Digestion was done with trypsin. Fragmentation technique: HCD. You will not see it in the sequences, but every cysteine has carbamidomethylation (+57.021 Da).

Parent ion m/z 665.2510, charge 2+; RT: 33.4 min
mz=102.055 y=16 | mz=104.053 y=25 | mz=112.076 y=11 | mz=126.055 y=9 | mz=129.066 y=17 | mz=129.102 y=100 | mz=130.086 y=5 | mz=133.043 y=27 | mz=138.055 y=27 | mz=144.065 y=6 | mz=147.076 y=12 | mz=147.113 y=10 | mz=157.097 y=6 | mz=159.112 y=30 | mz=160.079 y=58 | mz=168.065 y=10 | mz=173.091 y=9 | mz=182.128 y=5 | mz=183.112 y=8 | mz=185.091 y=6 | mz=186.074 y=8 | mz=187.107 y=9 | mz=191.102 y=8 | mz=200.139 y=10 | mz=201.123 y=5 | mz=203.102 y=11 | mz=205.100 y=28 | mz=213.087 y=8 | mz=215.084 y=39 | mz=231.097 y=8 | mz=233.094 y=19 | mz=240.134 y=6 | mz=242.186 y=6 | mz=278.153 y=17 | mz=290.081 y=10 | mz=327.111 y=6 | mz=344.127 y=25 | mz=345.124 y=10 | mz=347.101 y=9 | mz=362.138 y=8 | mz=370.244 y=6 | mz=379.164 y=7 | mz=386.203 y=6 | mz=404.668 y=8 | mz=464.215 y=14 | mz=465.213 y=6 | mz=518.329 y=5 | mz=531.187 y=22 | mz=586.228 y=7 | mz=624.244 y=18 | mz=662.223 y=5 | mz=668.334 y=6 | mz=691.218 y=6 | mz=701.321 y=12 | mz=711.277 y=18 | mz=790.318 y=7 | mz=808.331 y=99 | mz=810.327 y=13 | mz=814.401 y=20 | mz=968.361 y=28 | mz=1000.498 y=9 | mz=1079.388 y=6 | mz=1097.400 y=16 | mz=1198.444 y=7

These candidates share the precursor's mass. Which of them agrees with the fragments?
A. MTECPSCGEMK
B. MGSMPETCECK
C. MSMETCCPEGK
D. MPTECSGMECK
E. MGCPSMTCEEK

A = MTECPSCGEMK.

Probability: 99%
Peaks accounted for: 102.055 is E immonium; 104.053 is M immonium; 129.102 is y1-H2O; 130.086 is y1-NH3; 133.043 is C(cam) immonium; 147.113 is y1; 205.100 is a2; 215.084 is b2-H2O; 233.094 is b2; 278.153 is y2; 327.111 is internal CPS-H2O; 344.127 is b3-H2O; 345.124 is internal CPS; 347.101 is internal CGE; 362.138 is b3; 404.668 is y7^2; 464.215 is y4; 531.187 is internal PSCGE; 624.244 is y5; 662.223 is internal PSCGEM; 711.277 is y6; 790.318 is y7-H2O; 808.331 is y7; 968.361 is y8; 1079.388 is y9-H2O; 1097.400 is y9; 1198.444 is y10